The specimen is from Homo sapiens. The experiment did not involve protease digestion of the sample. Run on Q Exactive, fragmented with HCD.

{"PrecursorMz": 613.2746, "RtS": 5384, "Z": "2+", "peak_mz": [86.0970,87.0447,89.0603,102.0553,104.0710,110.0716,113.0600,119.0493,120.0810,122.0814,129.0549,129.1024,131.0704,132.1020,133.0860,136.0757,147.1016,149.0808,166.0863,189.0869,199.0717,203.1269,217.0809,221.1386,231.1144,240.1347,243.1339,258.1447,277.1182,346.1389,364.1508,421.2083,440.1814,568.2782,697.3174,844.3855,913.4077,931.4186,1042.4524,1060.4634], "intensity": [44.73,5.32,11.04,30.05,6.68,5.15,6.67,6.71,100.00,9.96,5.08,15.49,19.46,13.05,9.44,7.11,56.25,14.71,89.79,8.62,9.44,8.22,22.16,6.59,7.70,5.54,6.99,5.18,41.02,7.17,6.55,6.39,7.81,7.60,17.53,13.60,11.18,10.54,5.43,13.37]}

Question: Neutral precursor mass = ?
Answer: By the relation M = (m/z − 1.00728) × 2, M is 1224.535 Da.

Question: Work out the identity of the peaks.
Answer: 166.09 (y(1)+), 258.14 (b(2)+), 421.21 (b(3)+), 568.28 (b(4)+), 697.32 (b(5)+), 844.39 (b(6)+), 931.42 (b(7)+), 1060.46 (b(8)+), 277.12 (y(2)-H2O+), 364.15 (y(3)-H2O+), 240.13 (b(2)-H2O+), 913.41 (b(7)-H2O+), 1042.45 (b(8)-H2O+), 189.09 (SE-CO internal), 199.07 (SE-H2O internal), 217.08 (SE internal), 440.18 (EYF internal), 102.06 (Imm-E), 120.08 (Imm-F), 136.08 (Imm-Y)

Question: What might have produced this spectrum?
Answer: {"KEYFEFSEF": 0.99}